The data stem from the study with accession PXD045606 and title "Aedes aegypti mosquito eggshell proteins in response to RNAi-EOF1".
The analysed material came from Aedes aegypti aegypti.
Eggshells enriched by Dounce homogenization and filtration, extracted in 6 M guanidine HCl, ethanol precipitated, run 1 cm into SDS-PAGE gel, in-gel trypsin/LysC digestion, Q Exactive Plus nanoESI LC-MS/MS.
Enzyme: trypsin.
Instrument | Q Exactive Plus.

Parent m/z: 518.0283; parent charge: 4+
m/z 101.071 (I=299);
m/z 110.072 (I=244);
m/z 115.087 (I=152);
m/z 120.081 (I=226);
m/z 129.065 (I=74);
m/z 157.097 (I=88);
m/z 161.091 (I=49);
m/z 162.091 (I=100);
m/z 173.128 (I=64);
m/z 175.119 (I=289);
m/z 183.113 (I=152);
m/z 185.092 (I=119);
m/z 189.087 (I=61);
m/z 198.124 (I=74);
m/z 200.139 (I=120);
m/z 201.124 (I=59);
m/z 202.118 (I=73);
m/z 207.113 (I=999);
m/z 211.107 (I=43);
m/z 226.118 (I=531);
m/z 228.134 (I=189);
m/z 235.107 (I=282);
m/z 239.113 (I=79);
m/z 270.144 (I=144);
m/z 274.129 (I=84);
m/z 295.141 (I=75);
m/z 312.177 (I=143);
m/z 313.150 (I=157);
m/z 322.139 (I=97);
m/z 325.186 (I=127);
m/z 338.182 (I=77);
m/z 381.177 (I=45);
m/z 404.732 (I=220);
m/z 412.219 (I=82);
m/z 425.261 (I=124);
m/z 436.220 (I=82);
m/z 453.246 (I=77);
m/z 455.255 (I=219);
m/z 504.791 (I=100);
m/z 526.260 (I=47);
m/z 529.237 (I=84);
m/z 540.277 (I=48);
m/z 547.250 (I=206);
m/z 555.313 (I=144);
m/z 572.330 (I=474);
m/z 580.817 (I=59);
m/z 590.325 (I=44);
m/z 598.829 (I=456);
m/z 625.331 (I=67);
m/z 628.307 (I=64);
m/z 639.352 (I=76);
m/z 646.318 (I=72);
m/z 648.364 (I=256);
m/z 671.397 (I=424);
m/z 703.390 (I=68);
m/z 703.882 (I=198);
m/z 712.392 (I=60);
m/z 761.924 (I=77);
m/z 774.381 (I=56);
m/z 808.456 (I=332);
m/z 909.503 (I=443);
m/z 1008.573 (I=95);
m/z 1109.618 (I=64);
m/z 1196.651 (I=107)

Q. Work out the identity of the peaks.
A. 101.071 is imm Q; 110.072 is imm H; 120.081 is imm F; 157.097 is internal SP-CO; 161.091 is internal ST-CO; 173.128 is internal TV-CO; 175.119 is y1+; 183.113 is internal TV-H2O; 185.092 is internal SP; 189.087 is internal ST; 198.124 is internal PQ-CO; 200.139 is internal QV-CO; 201.124 is internal TV; 207.113 is a2+; 226.118 is internal PQ; 228.134 is internal QV; 235.107 is b2+; 239.113 is internal TH; 295.141 is internal SPQ-H2O; 312.177 is y2+; 313.150 is internal SPQ; 322.139 is b3+; 325.186 is internal PQV; 338.182 is internal VTH; 404.732 is y6++; 412.219 is internal SPQV; 425.261 is y3+; 453.246 is internal PQVQ; 455.255 is y7++; 504.791 is y8++; 529.237 is b5-H2O+; 547.250 is b5+; 555.313 is y9++; 572.330 is y4+; 598.829 is y10++; 628.307 is b6-H2O+; 646.318 is b6+; 648.364 is y11++; 671.397 is y5+; 703.390 is y12-H2O++; 703.882 is y12-NH3++; 712.392 is y12++; 761.924 is y13++; 774.381 is b7+; 808.456 is y6+; 909.503 is y7+; 1008.573 is y8+; 1109.618 is y9+; 1196.651 is y10+

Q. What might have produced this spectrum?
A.
- SFSPQVQVSTVTHVFIHR [0.99]